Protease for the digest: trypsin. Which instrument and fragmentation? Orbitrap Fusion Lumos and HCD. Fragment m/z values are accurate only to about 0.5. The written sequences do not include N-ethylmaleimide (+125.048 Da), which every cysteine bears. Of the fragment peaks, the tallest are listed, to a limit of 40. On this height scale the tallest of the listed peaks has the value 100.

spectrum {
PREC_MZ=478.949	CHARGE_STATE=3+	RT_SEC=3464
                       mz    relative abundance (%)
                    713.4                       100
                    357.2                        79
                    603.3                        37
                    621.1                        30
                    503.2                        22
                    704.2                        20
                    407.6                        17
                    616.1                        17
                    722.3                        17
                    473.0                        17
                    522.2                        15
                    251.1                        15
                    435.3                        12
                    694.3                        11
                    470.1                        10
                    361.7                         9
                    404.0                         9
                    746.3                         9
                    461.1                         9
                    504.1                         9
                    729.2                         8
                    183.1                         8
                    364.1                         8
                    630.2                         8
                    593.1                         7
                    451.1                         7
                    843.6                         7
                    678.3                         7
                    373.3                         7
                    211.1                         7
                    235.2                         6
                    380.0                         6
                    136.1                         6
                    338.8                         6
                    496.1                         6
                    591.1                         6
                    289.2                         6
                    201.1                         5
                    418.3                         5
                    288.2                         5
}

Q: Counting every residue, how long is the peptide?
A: A total of 14 residues.

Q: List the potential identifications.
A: IHLASVTPLVDAAK [99%]

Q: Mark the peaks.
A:
m/z 183.1: b3(2+)
m/z 201.1: y2-NH3
m/z 251.1: b2
m/z 289.2: y3
m/z 357.2: y7(2+)
m/z 361.7: b7(2+)
m/z 364.1: b3
m/z 404.0: y4
m/z 407.6: y8(2+)
m/z 435.3: b4
m/z 473.0: precursor-H2O(3+)
m/z 503.2: y5
m/z 504.1: y5 iso1
m/z 522.2: b5
m/z 593.1: y12(2+)
m/z 603.3: b6-H2O
m/z 616.1: y6
m/z 621.1: b6
m/z 713.4: y7
m/z 722.3: b7

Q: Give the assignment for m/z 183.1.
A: The ion b3(2+) gives the peak at m/z 183.1; it corresponds to the first 3 residues (IHL), charge 2+.

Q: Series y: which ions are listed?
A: y3, y4, y5, y6, y7, y8 and y12.

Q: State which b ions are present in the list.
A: b2, b3, b4, b5, b6 and b7.

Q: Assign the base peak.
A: m/z 713.4 is due to y7, that is, the last 7 residues (PLVDAAK), charge 1+.